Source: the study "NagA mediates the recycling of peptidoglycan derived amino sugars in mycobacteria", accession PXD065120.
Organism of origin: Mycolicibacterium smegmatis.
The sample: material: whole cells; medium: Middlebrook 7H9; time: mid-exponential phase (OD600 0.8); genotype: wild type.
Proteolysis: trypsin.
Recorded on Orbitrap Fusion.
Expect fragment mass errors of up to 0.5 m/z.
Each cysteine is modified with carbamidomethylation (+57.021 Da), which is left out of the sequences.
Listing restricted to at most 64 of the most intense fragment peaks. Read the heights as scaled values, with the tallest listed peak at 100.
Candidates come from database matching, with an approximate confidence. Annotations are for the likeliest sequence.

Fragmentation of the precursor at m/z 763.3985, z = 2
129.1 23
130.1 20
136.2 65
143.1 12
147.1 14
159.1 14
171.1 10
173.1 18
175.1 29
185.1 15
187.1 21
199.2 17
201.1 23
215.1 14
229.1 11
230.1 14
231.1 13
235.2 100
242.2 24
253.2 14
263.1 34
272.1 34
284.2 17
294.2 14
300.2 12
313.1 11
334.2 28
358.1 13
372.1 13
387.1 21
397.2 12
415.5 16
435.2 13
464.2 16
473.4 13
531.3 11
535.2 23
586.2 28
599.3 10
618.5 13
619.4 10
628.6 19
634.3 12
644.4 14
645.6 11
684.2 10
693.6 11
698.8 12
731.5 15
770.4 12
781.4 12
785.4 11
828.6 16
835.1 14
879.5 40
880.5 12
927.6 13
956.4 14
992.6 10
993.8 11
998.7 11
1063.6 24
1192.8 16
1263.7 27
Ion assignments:
147.1 y1 +K
294.2 y2 +F
535.2 y4 +QI
693.6 y6 +GT
879.5 y8 +DA
992.6 y9 +I
1063.6 y10 +A
1192.8 y11 +E
1263.7 y12 +A
263.1 b2 +YV
334.2 b3 +A
129.1 y1-H2O
235.2 a2
435.2 a4
880.5 y8 isotope
Sequences that fit:
* YVAEAIDAGTQIFK	99%
Mods: none | Elemental formula: C70H108N16O22 | Precursor error: +0.0 ppm | Cleavages seen: 9 of 13 | Protein: Amidohydrolase 2 (MSMEI_0612, I7FDU9) | Residues: 118-131 | Observed mass: 1524.782 Da | Residues whose order the peaks leave open: Y1-V2, D7-A8, G9-T10, Q11-I12